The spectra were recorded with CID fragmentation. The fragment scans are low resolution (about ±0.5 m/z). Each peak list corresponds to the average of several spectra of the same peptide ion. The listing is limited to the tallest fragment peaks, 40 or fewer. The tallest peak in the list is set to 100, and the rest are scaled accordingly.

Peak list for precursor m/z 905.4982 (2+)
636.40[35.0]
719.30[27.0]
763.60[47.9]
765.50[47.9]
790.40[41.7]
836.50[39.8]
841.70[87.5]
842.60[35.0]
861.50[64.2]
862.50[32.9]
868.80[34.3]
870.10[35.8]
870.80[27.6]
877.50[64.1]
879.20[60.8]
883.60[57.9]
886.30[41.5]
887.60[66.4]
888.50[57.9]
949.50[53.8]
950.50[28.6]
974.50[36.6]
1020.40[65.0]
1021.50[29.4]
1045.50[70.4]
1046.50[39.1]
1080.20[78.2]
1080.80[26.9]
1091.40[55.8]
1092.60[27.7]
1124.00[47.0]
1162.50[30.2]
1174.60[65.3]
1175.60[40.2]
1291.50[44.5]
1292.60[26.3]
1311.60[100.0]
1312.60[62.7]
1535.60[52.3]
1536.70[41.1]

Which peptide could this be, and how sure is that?
GAGVTLHEALAAAEMLKK - 99%

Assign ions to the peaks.
y12 1311.60, y16^2 841.70, y10 1045.50, y11 1174.60, b11 1020.40, y8 861.50, y12 M+1 1312.60, b12 1091.40, b10 949.50, b16 1535.60, y14^2 763.60, b8 765.50, b14 1291.50, y7 790.40, b16 M+1 1536.70, y11 M+1 1175.60, b9 836.50, y10 M+1 1046.50, y9 974.50, b7 636.40, y8 M+1 862.50, b13 1162.50, b11 M+1 1021.50, b10 M+1 950.50, b12 M+1 1092.60, y6 719.30, b14 M+1 1292.60

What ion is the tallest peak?
The signal at m/z 1311.60 corresponds to y12, namely the last 12 residues (HEALAAAEMLKK), charge 1+.

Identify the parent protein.
Transketolase (Tkt, P50137), residues 507 to 524.